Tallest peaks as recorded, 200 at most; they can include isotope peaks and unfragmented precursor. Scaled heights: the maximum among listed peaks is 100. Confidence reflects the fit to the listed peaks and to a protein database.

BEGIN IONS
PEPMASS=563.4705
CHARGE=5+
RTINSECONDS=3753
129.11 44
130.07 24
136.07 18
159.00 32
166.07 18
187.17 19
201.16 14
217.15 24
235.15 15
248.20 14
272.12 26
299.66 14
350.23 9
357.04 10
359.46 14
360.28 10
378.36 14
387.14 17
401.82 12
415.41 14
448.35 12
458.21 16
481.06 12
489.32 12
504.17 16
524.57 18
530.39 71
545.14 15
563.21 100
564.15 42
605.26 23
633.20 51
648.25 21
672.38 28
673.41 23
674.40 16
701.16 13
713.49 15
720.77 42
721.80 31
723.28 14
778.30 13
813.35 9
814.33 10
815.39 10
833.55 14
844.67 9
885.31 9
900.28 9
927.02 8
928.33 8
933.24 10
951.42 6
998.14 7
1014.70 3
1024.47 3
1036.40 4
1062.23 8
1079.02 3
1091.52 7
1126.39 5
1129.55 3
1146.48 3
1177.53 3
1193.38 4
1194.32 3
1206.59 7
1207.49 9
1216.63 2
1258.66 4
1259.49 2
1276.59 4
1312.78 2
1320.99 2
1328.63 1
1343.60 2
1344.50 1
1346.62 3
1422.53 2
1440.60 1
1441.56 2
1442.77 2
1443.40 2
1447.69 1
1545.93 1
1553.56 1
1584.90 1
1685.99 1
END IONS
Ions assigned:
y2: 248.20
y5: 605.26
y7: 813.35
y8: 928.33
y9: 1091.52
y10: 1206.59
y11: 1343.60
y11 2+: 672.38
y12: 1440.60
y12 2+: 720.77
y13: 1553.56
y15 2+: 927.02
b4: 504.17
b5: 633.20
b17 3+: 713.49
y1-H2O: 129.11
y12-H2O: 1422.53
y19-H2O 2+: 1146.48
b7-H2O: 815.39
b9-H2O: 1129.55
y12 3+ or b8 2+: 481.06
b7 or y14 2+: 833.55
Imm-Y: 136.07
Imm-W: 159.00
y11 13C: 1344.50
Best match: MDRTEISQWILPHDYDHADLETK
Confidence: almost certain, 99%
Mods: none
Monoisotopic mass: 2812.3126 Da
Explained intensity: 32%
Organism: Xenopus laevis

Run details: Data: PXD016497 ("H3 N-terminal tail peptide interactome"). The biological source of the sample is Xenopus laevis. Peptides were generated by digestion with trypsin. Mass spectrometer: Orbitrap Fusion. Fragmentation method: HCD. Fragments were measured at unit resolution, so match them within 0.5 m/z.